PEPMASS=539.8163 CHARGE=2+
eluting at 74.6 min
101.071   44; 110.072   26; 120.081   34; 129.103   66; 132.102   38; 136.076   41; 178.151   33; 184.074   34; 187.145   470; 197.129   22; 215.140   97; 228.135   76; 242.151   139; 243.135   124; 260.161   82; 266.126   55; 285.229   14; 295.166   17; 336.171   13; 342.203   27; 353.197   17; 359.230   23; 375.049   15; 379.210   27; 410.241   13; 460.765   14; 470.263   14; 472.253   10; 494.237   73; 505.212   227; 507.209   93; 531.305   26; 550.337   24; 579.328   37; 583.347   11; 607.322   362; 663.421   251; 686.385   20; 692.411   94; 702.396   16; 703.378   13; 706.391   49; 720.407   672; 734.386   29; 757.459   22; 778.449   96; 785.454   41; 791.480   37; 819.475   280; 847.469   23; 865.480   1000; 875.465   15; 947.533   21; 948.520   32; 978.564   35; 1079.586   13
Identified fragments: b6 720.407, b7 819.475, y2-H2O 242.151, b2 243.135, a2 215.140, a6 692.411, y2 260.161, immonium Q 101.071, y1 132.102, a7 791.480, y8-NH3 948.520, y3-NH3 342.203, immonium H 110.072, p-NH3(2+) 531.305, y3 359.230, b8 947.533, b6-H2O 702.396, b4 470.263, b6-NH3 703.378, b7(2+) 410.241, b5 583.347
Best candidate: IENLIHVQI - firm, 98%
Monoisotopic mass: 1077.6182 Da
Cleavages seen: 6 of 8
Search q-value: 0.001
Source protein: Procollagen galactosyltransferase 2 (COLGALT2, Q8IYK4)
Location: 306-314
Species: Homo sapiens
Residues whose order the peaks leave open: I1-E2, N3-L4
Likely interfering peptide: TLSDLRVYL, 2+, precursor 540.31. Ions: y2 295.166, y4 550.337, y5 663.421, b6 686.385, y6 778.449, b7 785.454, y7 865.480, y8 978.564

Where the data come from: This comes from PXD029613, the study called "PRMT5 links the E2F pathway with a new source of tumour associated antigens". This one is from Homo sapiens. Recorded for this sample: strain: HCT116; material: colon cancer cells. Note that the peptides were measured with no protease digestion. The measurements were made on Orbitrap Fusion Lumos.